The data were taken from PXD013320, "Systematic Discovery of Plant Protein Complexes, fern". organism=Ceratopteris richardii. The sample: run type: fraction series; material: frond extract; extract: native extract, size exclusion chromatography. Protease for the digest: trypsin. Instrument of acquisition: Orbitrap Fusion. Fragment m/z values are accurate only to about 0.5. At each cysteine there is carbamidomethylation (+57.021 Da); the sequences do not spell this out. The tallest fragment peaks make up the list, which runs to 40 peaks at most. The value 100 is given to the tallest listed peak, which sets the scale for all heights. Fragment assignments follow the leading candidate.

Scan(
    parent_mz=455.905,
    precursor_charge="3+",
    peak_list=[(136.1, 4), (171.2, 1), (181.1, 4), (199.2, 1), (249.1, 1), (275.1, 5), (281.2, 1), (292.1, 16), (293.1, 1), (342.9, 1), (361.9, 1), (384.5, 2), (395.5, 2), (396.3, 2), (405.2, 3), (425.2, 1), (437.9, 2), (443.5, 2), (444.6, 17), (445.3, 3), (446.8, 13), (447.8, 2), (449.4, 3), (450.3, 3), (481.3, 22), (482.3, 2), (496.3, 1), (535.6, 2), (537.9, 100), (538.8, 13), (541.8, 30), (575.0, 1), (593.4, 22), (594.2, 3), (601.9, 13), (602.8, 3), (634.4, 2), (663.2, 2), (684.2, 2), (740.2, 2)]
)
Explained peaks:
  481.3 y8^2
  537.9 y9^2
  292.1 b2
  405.2 b3
  275.1 b2-17
  445.3 b4-17
Shortlist:
#1 YQLGITEEERK 99%
Modified residues: none
Chemical formula: C59H96N16O21
Theoretical neutral mass: 1364.6936 Da
Explained intensity: 47%
Backbone bonds with an ion: 2 of 10
Neutral mass: 1364.693 Da